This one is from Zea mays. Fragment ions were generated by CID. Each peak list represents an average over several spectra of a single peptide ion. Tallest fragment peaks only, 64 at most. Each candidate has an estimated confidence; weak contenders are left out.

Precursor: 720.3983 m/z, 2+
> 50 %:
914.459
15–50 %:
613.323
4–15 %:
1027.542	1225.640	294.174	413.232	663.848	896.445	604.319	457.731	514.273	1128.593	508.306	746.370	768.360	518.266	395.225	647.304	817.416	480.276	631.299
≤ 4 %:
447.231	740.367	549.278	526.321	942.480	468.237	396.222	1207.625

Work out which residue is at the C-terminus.
Residue: lysine (K).

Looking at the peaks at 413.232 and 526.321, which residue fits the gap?
The residue matching the gap of 113.089 is leucine or isoleucine (L/I), residue mass 113.084.

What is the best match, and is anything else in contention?
ITPTLPAVEAYHK (0.99)

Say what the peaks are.
294.174: b3-H2O | 395.225: b4-H2O | 396.222: b4-H2O isotope | 413.232: b4 | 447.231: y3 | 457.731: y8 2+ | 468.237: internal PAVEA | 480.276: internal PTLPA | 508.306: b5-H2O | 514.273: y9 2+ | 518.266: y4 | 526.321: b5 | 604.319: y11-H2O 2+ | 613.323: y11 2+ | 631.299: internal PAVEAY | 647.304: y5 | 663.848: y12 2+ | 746.370: y6 | 817.416: y7 | 896.445: y8-H2O | 914.459: y8 | 1027.542: y9 | 1128.593: y10 | 1207.625: y11-H2O | 1225.640: y11

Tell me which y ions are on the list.
y3, y4, y5, y6, y7, y8, y9, y10, y11 and y12.

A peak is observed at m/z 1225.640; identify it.
m/z 1225.640 is y11: the last 11 residues (PTLPAVEAYHK), charge 1+.

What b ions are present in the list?
b4 and b5.